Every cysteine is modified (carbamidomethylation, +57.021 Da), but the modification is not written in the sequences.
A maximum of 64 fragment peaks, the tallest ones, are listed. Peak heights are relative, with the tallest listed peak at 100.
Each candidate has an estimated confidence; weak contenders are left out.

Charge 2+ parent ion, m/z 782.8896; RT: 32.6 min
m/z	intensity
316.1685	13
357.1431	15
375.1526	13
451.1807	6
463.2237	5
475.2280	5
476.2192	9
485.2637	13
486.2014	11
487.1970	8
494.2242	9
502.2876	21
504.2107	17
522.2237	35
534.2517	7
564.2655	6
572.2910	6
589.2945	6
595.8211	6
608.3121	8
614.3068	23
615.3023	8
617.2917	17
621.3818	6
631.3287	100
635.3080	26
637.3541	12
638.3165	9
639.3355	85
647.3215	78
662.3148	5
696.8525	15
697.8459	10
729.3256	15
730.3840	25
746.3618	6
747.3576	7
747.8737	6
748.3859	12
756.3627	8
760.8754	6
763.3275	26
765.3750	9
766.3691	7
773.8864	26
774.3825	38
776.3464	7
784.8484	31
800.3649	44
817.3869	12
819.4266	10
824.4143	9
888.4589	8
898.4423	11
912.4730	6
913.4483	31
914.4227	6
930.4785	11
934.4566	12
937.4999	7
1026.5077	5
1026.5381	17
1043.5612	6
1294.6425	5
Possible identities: {"ATDSFIIADEGNRR": "99%"}
Molecular formula: C65H105N21O24; Theoretical neutral mass: 1563.7641 Da; Matched intensity: 65%; Cleavages seen: 9 of 13; Residues whose order the peaks leave open: A1-T2, G11-R14
Peak annotations: 631.3287: y5 | 639.3355: y11(2+) | 800.3649: y7-17 | 774.3825: prec-17(2+) | 522.2237: b5 | 913.4483: y8-17 | 773.8864: prec-18(2+) | 635.3080: b6 | 730.3840: b7-18 | 614.3068: y5-17 | 502.2876: y4 | 1026.5381: y9-17 | 504.2107: b5-18 | 617.2917: b6-18 | 696.8525: y12(2+) | 357.1431: b4-18 | 729.3256: y6-17 | 375.1526: b4 | 485.2637: y4-17 | 748.3859: b7 | 817.3869: y7 | 934.4566: b9 | 930.4785: y8 | 819.4266: b8 | 494.2242: a5 | 451.1807: internal-TDSF | 746.3618: y6 | 1043.5612: y9 | 912.4730: y8-18 | 595.8211: y10(2+) | 463.2237: internal-DSFI

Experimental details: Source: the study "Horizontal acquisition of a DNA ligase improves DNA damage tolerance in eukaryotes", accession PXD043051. The sample is from Adineta vaga. Sample details: material: whole animal soluble protein extract. The peptides result from digestion with trypsin. Acquired on timsTOF Pro.